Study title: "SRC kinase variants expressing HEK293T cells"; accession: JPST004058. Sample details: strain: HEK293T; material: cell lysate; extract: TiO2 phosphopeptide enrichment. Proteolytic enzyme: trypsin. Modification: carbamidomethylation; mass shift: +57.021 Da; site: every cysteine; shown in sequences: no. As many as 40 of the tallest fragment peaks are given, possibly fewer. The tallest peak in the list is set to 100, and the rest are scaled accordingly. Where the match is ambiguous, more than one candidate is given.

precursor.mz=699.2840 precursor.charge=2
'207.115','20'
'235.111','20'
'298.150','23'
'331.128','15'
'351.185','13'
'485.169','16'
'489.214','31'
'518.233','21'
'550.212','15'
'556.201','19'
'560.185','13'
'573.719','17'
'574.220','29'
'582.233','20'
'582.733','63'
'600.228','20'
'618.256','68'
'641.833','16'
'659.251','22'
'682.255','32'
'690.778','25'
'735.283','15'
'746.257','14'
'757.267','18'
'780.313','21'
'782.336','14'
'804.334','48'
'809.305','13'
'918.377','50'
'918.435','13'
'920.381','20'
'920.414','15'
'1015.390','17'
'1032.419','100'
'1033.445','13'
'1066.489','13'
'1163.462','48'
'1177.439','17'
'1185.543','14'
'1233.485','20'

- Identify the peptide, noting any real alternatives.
  1. SFMNNWEVY[Phospho]K, 99%

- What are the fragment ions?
  489.214: y3, 618.256: y4, 804.334: y5, 918.377: y6, 1032.419: y7, 1163.462: y8, 582.233: y8++, 235.111: b2, 780.313: b6, 1015.390: y7-NH3, 573.719: y8-NH3++, 207.115: a2, 690.778: precursor-NH3++